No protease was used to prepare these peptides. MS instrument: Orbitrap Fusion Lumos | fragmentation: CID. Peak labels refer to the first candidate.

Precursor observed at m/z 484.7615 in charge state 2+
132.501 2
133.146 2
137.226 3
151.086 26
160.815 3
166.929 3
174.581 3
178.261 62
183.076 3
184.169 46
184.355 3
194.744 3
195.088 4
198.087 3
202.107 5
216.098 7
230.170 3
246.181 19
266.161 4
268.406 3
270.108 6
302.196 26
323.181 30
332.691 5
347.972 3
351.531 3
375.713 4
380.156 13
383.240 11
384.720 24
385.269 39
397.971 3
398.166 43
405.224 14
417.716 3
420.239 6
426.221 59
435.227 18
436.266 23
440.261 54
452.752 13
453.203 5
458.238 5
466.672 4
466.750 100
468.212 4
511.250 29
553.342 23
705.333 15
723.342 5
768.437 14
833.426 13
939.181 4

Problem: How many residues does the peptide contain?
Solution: Number of residues: 9.

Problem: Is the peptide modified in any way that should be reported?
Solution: Nope.

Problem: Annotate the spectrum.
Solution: 183.076 -> b2-H2O, 195.088 -> internal GH, 198.087 -> internal SQ-H2O, 216.098 -> internal SQ, 246.181 -> y2, 266.161 -> internal HK, 270.108 -> b3-H2O, 323.181 -> internal GHK, 332.691 -> y6-NH3^2+, 375.713 -> y7-H2O^2+, 383.240 -> y3, 384.720 -> y7^2+, 398.166 -> b4-H2O, 420.239 -> y8^2+, 426.221 -> b8^2+, 436.266 -> internal LGHK, 440.261 -> y4, 511.250 -> b5-H2O, 553.342 -> y5, 705.333 -> b7-H2O, 723.342 -> b7, 768.437 -> y7, 833.426 -> b8-H2O

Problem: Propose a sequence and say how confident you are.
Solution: EASQLGHKV (very high)

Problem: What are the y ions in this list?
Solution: y2, y3, y4, y5, y7 and y8.

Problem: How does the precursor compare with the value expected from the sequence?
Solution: A theoretical m/z of 484.7616 puts the error at -0.3 ppm.